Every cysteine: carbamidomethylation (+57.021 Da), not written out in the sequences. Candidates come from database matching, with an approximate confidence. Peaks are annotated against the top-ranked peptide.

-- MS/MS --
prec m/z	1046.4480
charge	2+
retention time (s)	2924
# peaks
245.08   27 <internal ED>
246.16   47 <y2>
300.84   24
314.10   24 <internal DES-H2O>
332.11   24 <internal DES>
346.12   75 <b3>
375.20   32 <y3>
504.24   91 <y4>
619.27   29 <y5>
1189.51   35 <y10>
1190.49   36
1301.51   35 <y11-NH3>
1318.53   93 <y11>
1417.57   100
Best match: TEDESLVENNDNIDEEAR
Confidence in the match: high, 90%
Chemical formula: C82H130N24O40 | Calculated mass: 2090.8876 Da | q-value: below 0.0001

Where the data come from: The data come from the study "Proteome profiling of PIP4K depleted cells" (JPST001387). The sample is from Homo sapiens. Conditions of this sample: strain: U2OS; material: cells. Digestion of the proteins employed trypsin. Data were collected on Q Exactive.